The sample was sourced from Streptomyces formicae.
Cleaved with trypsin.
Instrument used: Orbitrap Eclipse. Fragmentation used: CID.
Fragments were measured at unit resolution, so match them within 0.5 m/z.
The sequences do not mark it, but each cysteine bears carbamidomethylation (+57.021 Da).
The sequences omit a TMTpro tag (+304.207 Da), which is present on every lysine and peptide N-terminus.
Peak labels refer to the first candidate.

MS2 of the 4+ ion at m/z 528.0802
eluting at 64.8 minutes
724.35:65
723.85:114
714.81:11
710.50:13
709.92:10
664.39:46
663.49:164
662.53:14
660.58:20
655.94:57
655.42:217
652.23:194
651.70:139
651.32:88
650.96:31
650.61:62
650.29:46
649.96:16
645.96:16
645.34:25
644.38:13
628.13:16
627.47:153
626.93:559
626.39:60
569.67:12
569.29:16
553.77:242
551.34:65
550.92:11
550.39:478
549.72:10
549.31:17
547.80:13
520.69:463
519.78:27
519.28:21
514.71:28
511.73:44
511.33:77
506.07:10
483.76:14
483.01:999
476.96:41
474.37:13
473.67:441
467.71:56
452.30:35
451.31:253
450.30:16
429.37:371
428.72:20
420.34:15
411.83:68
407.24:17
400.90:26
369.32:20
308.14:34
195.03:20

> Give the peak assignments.
429.37 y5++ | 451.31 y1 | 452.30 y1 isotope | 483.01 b8+++ | 520.69 b9+++ | 550.39 y2 | 553.77 b10+++ | 626.93 b6++ | 655.42 b7++ | 663.49 y3 | 664.39 y3 isotope | 723.85 b8++

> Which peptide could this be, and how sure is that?
KGPFVDGHLVK (prob. 99%)

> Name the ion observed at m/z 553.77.
Ion b10+++ is the peak at m/z 553.77: the first 10 residues (KGPFVDGHLV), charge 3+.

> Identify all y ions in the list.
y1, y2, y3 and y5.